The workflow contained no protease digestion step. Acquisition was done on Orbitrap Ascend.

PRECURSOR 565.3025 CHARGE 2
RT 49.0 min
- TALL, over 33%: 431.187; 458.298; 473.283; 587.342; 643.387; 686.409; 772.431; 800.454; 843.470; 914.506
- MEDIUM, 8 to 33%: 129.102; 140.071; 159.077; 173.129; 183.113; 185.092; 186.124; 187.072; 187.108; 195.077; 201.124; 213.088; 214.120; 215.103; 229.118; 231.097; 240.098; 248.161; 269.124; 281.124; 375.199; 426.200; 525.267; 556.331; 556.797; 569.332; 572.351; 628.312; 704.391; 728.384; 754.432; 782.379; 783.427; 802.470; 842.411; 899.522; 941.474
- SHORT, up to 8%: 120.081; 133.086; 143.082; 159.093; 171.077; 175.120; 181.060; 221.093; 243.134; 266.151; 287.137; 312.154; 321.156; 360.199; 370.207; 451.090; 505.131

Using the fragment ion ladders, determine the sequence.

From precursor m/z 565.3025 and charge 2+, the neutral mass comes to 1128.590 Da.

With water plus a proton (19.018) as the starting point, the y ladder from the C-terminus reads:
y1 175.120: +156.102 = R
y3 360.199: +185.079 = a gap, perhaps A + N, or G + Q
y4 473.283: +113.084 = L/I
y5 572.351: +99.068 = V
y6 643.387: +71.036 = A
y7 772.431: +129.044 = E
y8 843.470: +71.039 = A
y9 914.506: +71.036 = A
Between the last y ion and the whole peptide (MH+): 215.09 = a gap, perhaps N + T, or Q + S

Putting the steps together: (215.09 Da)AAEAVL(185.079 Da)R. This is not a full sequence. L = Leu or Ile.

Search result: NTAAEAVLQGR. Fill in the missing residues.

215.09 Da is NT, whose residues add up to 215.091.
185.079 Da is QG, whose residues add up to 185.080.
Peptide mass: 1128.589 Da (calculated).

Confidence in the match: 0.99
Matched peaks: 175.120 is y(1) | 269.124 is b(3)-H2O | 287.137 is b(3) | 360.199 is y(3) | 473.283 is y(4) | 572.351 is y(5) | 643.387 is y(6) | 772.431 is y(7) | 843.470 is y(8) | 914.506 is y(9)
Likely also present: ETVNVEPLTK [z=2] - 231.097 is b(2) | 248.161 is y(2) | 458.298 is y(4) | 587.342 is y(5) | 686.409 is y(6) | 800.454 is y(7) | 899.522 is y(8)